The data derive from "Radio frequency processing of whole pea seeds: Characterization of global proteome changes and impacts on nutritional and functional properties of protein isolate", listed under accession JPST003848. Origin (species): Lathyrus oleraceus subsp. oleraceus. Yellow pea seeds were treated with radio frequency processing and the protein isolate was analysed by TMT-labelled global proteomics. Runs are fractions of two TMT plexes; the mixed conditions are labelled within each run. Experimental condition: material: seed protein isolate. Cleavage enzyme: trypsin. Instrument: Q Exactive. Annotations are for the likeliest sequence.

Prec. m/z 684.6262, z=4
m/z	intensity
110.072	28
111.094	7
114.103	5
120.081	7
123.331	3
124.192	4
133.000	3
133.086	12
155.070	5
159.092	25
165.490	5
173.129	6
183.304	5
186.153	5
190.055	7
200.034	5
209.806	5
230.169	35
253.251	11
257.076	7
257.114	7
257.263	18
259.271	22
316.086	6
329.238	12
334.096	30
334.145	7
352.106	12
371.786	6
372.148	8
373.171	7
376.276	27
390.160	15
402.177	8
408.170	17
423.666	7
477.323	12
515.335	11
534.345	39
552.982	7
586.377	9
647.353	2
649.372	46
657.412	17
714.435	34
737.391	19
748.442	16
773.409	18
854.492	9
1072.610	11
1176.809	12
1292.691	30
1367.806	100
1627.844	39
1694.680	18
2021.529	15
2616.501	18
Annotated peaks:
y(1) +K(tmt)	376.276
y(2) +T	477.323
y(3) +G	534.345
y(4) +D	649.372
y(5) +V	748.442
b(1) +(tmt)-V	329.238
b(3) +VS	515.335
b(4) +A	586.377
b(5) +A	657.412
b(6) +G	714.435
b(9) +WTA	1072.610
b(12)^2+ +THY	737.391
y(12)-NH3^2+	773.409
b(11)-H2O	1292.691
b(14)-H2O	1627.844
internal TVDG	373.171
internal THY	402.177
immonium H	110.072
immonium W	159.092
cleaved tag	230.169
Peptide call: (tmt)-VVSAAGWTATHYATQLTVDGTK(tmt) [0.99]
PTMs: a TMT 6/10/11-plex tag on the N-terminus and a TMT 6/10/11-plex tag on K22; Formula: C117[13C]8H197N29[15N]2O37; Precursor error: +2.2 ppm; Explained intensity: 50%; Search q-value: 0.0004